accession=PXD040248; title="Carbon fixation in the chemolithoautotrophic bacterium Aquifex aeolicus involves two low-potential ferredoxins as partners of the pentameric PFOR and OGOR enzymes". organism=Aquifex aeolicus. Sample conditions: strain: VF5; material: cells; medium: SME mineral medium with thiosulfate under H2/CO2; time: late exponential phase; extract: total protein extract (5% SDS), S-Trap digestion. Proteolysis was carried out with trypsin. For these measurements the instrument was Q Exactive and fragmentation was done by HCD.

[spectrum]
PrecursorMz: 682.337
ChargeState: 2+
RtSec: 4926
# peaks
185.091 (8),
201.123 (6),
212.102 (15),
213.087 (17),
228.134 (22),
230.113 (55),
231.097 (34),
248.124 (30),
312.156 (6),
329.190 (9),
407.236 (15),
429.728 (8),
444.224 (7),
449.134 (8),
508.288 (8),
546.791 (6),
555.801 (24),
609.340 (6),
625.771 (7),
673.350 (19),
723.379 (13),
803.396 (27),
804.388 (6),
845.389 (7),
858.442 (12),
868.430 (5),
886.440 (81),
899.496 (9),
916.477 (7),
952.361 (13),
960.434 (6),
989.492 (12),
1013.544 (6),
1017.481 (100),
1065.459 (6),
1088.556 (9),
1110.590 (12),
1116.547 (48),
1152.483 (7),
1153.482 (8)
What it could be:
- GVLHTTGGYMVQT, 99%
Matched intensity: 64% | Bonds covered: 7 of 12 | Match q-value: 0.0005 | Protein match: Propionate--CoA ligase (acs, O67872) | Protein positions: 274-286 | Protein's organism: Aquifex aeolicus
Fragment matches: 228.134 -> internal-VQ | 230.113 -> y_2-H2O | 231.097 -> y_2-NH3 | 248.124 -> y_2 | 407.236 -> b_4 | 508.288 -> b_5 | 609.340 -> b_6 | 723.379 -> b_8 | 858.442 -> a_9 | 868.430 -> b_9-H2O | 886.440 -> b_9 | 989.492 -> a_10 | 1017.481 -> b_10 | 1088.556 -> a_11 | 1116.547 -> b_11